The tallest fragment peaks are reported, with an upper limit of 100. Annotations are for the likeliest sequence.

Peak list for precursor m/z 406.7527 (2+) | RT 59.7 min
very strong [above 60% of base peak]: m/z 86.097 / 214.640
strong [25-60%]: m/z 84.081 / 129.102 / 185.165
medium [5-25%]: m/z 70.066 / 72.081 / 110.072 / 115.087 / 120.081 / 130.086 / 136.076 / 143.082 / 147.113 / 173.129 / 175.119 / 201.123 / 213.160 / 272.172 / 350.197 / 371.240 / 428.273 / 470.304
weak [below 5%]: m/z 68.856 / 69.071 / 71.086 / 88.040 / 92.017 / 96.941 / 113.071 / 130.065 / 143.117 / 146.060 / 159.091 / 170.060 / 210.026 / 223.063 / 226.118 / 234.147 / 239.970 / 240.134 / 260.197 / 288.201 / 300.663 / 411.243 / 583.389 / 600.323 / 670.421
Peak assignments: 70.066 immonium P, 72.081 immonium V, 86.097 immonium L/I, 115.087 a2, 143.082 b2, 175.119 y1, 272.172 y2, 371.240 y3, 470.304 y4, 583.389 y5, 670.421 y6
Proposed sequence: AASLVVPR
Probability correct: 0.99
Theoretical neutral mass: 811.4916 Da | Mass error: -0.9 ppm | Backbone bonds with an ion: 6 of 7 | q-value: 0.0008 | Source protein: WASH complex subunit homolog 5 (Strump, Q9VUY8) | Taxon: Drosophila melanogaster | Measured neutral mass: 811.491 Da

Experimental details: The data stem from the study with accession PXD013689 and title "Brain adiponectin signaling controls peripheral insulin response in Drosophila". Source organism: Drosophila melanogaster. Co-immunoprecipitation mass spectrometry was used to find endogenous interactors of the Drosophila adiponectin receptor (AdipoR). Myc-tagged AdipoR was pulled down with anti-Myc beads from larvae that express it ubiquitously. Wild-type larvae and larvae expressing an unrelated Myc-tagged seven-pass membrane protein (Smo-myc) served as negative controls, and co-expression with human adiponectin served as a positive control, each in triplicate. Sample details: material: whole larvae lysate; extract: anti-Myc immunoprecipitation. The digesting enzyme was trypsin. The experiment used Q Exactive as its mass spectrometer.